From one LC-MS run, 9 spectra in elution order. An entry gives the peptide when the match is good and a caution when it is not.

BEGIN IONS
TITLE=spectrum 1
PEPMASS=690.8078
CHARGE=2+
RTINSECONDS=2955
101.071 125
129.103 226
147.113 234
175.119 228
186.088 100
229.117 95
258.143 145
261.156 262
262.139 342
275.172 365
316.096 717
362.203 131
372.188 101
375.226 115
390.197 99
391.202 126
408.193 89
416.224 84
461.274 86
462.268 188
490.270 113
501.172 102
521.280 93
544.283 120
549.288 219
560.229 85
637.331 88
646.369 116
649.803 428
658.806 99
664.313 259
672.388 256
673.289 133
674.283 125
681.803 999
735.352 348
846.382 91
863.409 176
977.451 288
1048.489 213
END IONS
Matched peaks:
mz,ion
147.113,y1
262.139,y2
375.226,y3
549.288,y5
664.313,y6
735.352,y7
863.409,y8
977.451,y9
1048.489,y10
186.088,b2
129.103,y1-H2O
846.382,y8-NH3
316.096,b3-NH3
501.172,b5-NH3
101.071,a1
658.806,precursor-CH4SO²⁺
681.803,precursor-H2O²⁺
229.117,int(ID)
Sequence: QGM(ox)ANQAN(deam)SSIDK [confident, 99%]

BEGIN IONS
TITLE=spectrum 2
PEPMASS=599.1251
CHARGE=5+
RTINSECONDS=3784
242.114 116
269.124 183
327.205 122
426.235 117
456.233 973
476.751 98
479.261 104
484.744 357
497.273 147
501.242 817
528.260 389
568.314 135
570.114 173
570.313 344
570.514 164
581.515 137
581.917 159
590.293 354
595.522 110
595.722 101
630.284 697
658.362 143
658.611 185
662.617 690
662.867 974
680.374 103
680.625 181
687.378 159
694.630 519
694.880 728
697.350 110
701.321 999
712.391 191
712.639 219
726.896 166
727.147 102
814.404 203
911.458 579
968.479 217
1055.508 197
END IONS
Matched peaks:
mz,ion
568.314,y6
570.114,y29⁵⁺
581.515,y30⁵⁺
680.374,y14-NH3²⁺
595.522,precursor-NH3⁵⁺
570.313,y29⁵⁺ iso1
570.514,y29⁵⁺ iso2
595.722,precursor-NH3⁵⁺ iso1
Sequence: SGAGAPQRPGTGVPQRPGSPGRPTRPGAPAR selected as M+1 [possible, 40%]; or another sequence or form [possible, 60%]

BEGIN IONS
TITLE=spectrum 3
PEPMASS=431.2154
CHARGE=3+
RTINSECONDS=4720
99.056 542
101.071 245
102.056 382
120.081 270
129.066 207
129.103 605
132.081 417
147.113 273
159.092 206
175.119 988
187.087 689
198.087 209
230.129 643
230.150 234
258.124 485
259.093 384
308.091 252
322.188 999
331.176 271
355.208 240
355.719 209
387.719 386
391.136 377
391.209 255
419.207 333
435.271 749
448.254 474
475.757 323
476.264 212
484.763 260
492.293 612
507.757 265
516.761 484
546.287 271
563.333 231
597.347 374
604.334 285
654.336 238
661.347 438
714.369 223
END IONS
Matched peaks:
mz,ion
175.119,y1
419.207,y3
661.347,y6
331.176,y6²⁺
387.719,y7²⁺
516.761,y9²⁺
258.124,b2
355.208,y3-CH4SO
597.347,y6-CH4SO
355.719,y7-CH4SO²⁺
484.763,y9-CH4SO²⁺
507.757,y9-H2O²⁺
230.129,a2
102.056,immonium E
159.092,immonium W
Sequence: AWEEIGGKPM(ox)R selected as M+2 [probable, 85%]; or another sequence or form [unlikely, 15%]

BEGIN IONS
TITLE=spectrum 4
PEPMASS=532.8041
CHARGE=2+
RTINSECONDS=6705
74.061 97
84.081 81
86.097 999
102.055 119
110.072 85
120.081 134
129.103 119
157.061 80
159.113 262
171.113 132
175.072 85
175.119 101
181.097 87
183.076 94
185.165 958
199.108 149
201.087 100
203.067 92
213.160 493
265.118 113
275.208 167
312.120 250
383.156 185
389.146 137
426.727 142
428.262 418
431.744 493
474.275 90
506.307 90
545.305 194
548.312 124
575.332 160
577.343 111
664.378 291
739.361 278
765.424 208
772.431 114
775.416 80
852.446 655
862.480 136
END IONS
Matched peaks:
mz,ion
275.208,y2
739.361,y6
852.446,y7
426.727,y7²⁺
213.160,b2
129.103,y1-H2O
185.165,a2
175.072,int(SD-CO)
203.067,int(SD)
84.081,immonium K-NH3
86.097,immonium L/I
120.081,immonium F
Sequence: LVLSDFN(deam)KK [unlikely, 35%]; or another sequence or form [likely, 65%]

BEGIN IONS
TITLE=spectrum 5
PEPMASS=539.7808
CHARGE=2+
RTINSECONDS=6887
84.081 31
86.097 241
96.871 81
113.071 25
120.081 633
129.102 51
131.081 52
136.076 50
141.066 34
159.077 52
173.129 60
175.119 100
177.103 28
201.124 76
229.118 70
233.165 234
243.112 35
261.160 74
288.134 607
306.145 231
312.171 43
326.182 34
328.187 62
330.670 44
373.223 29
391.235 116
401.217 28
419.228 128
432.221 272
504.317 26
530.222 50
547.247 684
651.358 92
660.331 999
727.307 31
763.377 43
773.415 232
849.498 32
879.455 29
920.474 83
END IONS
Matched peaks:
mz,ion
175.119,y1
432.221,y4
547.247,y5
660.331,y6
330.670,y6²⁺
773.415,y7
159.077,b2
306.145,b3
419.228,b4
530.222,y5-NH3
141.066,b2-H2O
288.134,b3-H2O
401.217,b4-H2O
131.081,a2
391.235,a4
201.124,int(IN(deam)-CO)
229.118,int(IN(deam))
233.165,int(FI-CO)
261.160,int(FI)
86.097,immonium L/I
120.081,immonium F
Sequence: GTFIIN(deam)GAER [confident, 99%]

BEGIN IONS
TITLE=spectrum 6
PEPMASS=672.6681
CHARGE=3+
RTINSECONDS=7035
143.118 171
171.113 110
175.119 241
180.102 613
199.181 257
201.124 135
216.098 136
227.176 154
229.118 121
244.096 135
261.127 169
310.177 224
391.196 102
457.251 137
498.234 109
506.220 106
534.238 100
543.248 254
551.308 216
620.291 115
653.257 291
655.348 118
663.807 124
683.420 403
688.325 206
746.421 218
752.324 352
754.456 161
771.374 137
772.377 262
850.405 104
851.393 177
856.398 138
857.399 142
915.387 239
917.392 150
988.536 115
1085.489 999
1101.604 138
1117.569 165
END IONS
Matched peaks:
mz,ion
175.119,y1
391.196,y3
506.220,y4
653.257,y5
752.324,y6
915.387,y7
171.113,b2
746.421,b6
1101.604,b10
551.308,b10²⁺
688.325,y6-CH4SO
851.393,y7-CH4SO
143.118,a2
Sequence: AVYK(cam)QVLGNAYVM(ox)DSER [unlikely, 30%]; or another sequence or form [likely, 70%]

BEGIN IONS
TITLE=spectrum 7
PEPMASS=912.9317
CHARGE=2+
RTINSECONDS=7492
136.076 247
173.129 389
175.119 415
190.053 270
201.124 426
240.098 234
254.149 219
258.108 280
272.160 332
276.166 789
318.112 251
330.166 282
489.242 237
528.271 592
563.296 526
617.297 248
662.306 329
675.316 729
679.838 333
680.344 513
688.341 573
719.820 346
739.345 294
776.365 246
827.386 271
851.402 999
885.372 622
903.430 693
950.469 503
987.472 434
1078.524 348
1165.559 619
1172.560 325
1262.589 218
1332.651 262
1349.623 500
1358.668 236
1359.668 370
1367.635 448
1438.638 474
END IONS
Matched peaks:
mz,ion
175.119,y1
489.242,y4
617.297,y5
688.341,y6
851.402,y7
950.469,y8
1078.524,y9
1165.559,y10
1367.635,y11
201.124,b2
330.166,b3
1349.623,y11-H2O
675.316,y11-H2O²⁺
739.345,y12-H2O²⁺
173.129,a2
240.098,int(EQ-H2O)
258.108,int(EQ)
136.076,immonium Y
Sequence: SLEQW(ox)SQVYAQEANR [probable, 90%]

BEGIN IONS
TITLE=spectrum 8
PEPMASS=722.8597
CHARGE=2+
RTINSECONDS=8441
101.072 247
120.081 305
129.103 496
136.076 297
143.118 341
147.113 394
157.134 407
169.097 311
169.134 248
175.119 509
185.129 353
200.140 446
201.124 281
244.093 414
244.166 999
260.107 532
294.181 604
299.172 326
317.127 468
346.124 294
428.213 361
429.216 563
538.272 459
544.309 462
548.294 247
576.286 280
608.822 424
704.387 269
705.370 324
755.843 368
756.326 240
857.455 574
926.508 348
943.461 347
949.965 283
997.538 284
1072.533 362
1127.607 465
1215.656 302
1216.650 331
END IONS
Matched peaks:
mz,ion
147.113,y1
1072.533,y9
260.107,b3
129.103,y1-H2O
101.072,immonium Q
136.076,immonium Y
Sequence: MGAIGYVN(deam)QSYIK [possible, 55%]; or MGAIGYVNQ(deam)SYIK [unlikely, 5%]; or another sequence or form [possible, 40%]
The doubt is over which residue is modified.

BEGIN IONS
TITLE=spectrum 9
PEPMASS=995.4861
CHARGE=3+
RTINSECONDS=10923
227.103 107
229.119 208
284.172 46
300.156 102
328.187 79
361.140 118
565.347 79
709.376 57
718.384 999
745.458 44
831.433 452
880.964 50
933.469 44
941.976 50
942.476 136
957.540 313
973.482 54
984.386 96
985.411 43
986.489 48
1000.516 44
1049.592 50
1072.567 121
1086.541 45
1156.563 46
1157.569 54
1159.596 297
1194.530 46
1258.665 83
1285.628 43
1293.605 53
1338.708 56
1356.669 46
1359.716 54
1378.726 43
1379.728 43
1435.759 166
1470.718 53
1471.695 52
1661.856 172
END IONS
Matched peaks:
mz,ion
745.458,y7
957.540,y9
1072.567,y10
1159.596,y11
1258.665,y12
1359.716,y13
984.386,b10
1194.530,b12
1293.605,b13
973.482,precursor-CH4SO³⁺
Sequence: MM(ox)GFQASGSAPLVNDTTVSDPDTIATAIR selected as M+2 [possible, 45%]; or M(ox)MGFQASGSAPLVNDTTVSDPDTIATAIR selected as M+2 [unlikely, 35%]; or M(ox)MGFQASGSAPLVN(deam)DTTVSDPDTIATAIR selected as M+1 [unlikely, 10%]

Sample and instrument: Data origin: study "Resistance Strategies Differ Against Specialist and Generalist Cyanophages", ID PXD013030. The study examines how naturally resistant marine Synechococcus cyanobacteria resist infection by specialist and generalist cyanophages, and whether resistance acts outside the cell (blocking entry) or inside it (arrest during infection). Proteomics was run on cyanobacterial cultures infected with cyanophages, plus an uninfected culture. Recorded for this sample: organism: Synechococcus; treatment: cyanophage infection. Proteolytic enzyme: trypsin. The instrument was Q Exactive, and the fragmentation method was HCD.